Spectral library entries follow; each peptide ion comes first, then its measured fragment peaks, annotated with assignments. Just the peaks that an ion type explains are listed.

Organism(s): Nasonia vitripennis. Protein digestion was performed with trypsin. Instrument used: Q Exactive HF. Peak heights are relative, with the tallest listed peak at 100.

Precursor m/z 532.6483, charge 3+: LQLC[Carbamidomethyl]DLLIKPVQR
Masse 175.119, Int. 27.27 <y1> / Masse 225.123, Int. 30.46 <b2-NH3> / Masse 242.149, Int. 59.15 <b2> / Masse 389.147, Int. 47.36 <LC[Carbamidomethyl]D internal> / Masse 499.297, Int. 100.00 <y4> / Masse 502.232, Int. 24.80 <LC[Carbamidomethyl]DL internal> / Masse 621.357, Int. 41.24 <y10²⁺> / Masse 627.395, Int. 61.44 <y5>
Masse 677.896, Int. 85.78 <y11²⁺> / Masse 733.419, Int. 43.95 <y12-NH3²⁺> / Masse 740.475, Int. 63.07 <y6> / Masse 853.562, Int. 36.18 <y7> / Masse 1081.659, Int. 17.33 <y9>
How sure: 0.99

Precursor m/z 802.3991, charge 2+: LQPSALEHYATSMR
Masse 136.075, Int. 7.70 <imm Y> / Masse 175.119, Int. 11.93 <y1> / Masse 214.155, Int. 26.88 <a2> / Masse 225.123, Int. 18.27 <b2-NH3> / Masse 238.118, Int. 7.43 <PSA-H2O internal> / Masse 242.149, Int. 41.19 <b2> / Masse 256.129, Int. 12.50 <PSA internal> / Masse 498.257, Int. 7.39 <PSALE internal>
Masse 565.274, Int. 9.91 <y5> / Masse 633.299, Int. 8.17 <y11²⁺> / Masse 672.822, Int. 7.16 <y12-H2O²⁺> / Masse 673.323, Int. 8.79 <y12-H2O²⁺+i> / Masse 681.826, Int. 100.00 <y12²⁺> / Masse 728.338, Int. 14.12 <y6> / Masse 736.850, Int. 6.56 <y13-H2O²⁺> / Masse 737.339, Int. 11.71 <y13-NH3²⁺>
Masse 865.396, Int. 26.17 <y7> / Masse 994.441, Int. 17.61 <y8> / Masse 1107.518, Int. 11.88 <y9> / Masse 1178.568, Int. 7.31 <y10> / Masse 1265.600, Int. 6.45 <y11> / Masse 1362.646, Int. 75.05 <y12>
How sure: 0.99

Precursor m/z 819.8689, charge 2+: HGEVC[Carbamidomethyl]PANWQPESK
Masse 129.102, Int. 34.10 <y1-H2O> / Masse 147.112, Int. 14.06 <y1> / Masse 167.092, Int. 5.59 <a2> / Masse 195.087, Int. 32.94 <b2> / Masse 227.101, Int. 7.13 <PE internal> / Masse 234.145, Int. 39.30 <y2> / Masse 306.118, Int. 14.18 <b3-H2O> / Masse 314.132, Int. 13.30 <PES internal>
Masse 324.128, Int. 18.68 <b3> / Masse 423.198, Int. 28.96 <b4> / Masse 442.227, Int. 7.94 <y4-H2O> / Masse 460.239, Int. 100.00 <y4> / Masse 583.228, Int. 35.75 <b5> / Masse 751.319, Int. 8.04 <b7> / Masse 774.368, Int. 16.30 <y6> / Masse 810.872, Int. 17.54 <p-H2O²⁺>
Masse 811.362, Int. 18.19 <p-NH3²⁺> / Masse 865.352, Int. 14.87 <b8> / Masse 1051.445, Int. 22.76 <b9> / Masse 1056.513, Int. 33.91 <y9> / Masse 1179.501, Int. 63.14 <b10> / Masse 1216.527, Int. 19.03 <y10> / Masse 1315.611, Int. 13.93 <y11> / Masse 1444.629, Int. 12.79 <y12>
Masse 1501.665, Int. 17.49 <y13>
How sure: 0.99

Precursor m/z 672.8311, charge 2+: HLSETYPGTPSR
Masse 110.071, Int. 47.31 <imm H> / Masse 157.097, Int. 4.71 <PS-CO internal> / Masse 175.119, Int. 15.34 <y1> / Masse 185.091, Int. 5.35 <PS internal> / Masse 223.155, Int. 60.06 <a2> / Masse 251.150, Int. 89.75 <b2> / Masse 338.181, Int. 7.12 <b3> / Masse 342.174, Int. 4.28 <y3-NH3>
Masse 359.204, Int. 4.64 <y3> / Masse 614.325, Int. 27.88 <y6> / Masse 663.826, Int. 18.81 <p-H2O²⁺> / Masse 713.322, Int. 4.55 <b6-H2O> / Masse 731.331, Int. 4.96 <b6> / Masse 777.390, Int. 8.63 <y7> / Masse 878.435, Int. 14.71 <y8> / Masse 1007.483, Int. 12.38 <y9>
Masse 1076.495, Int. 5.81 <y10-H2O> / Masse 1094.510, Int. 100.00 <y10> / Masse 1207.596, Int. 20.40 <y11>
How sure: 0.99